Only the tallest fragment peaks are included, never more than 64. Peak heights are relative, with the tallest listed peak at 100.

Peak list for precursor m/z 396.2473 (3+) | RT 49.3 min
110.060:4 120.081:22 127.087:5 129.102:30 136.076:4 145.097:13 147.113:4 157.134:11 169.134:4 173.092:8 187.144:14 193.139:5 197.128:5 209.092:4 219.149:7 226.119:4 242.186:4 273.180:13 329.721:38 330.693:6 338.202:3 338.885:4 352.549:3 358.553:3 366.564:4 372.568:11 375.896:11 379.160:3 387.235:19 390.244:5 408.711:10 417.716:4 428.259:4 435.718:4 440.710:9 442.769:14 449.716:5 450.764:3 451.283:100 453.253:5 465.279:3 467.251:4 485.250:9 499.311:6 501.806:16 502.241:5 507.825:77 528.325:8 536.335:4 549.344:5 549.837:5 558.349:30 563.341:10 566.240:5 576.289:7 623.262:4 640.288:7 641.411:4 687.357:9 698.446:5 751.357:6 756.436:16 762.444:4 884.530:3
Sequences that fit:
  ATLKDITRRL (confidence 99%)
Mods: none | Molecular formula: C51H95N17O15 | Monoisotopic mass: 1185.7194 Da | Intensity explained: 56% | Bond coverage: 7 of 9 | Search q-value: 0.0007 | Protein's organism: Homo sapiens | Neutral mass: 1185.720 Da | Stretches of unproven order: T7-R9
Peak identities: 451.283 y7++ | 507.825 y8++ | 329.721 y5++ | 558.349 y9++ | 387.235 y6++ | 756.436 y6-NH3 | 442.769 y7-NH3++ | 145.097 a2 | 273.180 y4++ | 372.568 y9+++ | 173.092 b2 | 528.325 b9++ | 499.311 y8-NH3++ | 549.837 y9-NH3++ | 390.244 precursor-H2O+++ | 549.344 y9-H2O++ | 338.885 y8+++ | 641.411 y5-NH3 | 242.186 internal LK | 884.530 y7-NH3

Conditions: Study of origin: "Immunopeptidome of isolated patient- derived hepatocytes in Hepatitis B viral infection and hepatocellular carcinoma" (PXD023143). Species: Homo sapiens. Experimental condition: extract: HLA-I bound peptides (immunoprecipitation). Protease treatment was omitted before the peptides were measured. The instrument was Orbitrap Fusion Lumos, and the fragmentation method was HCD.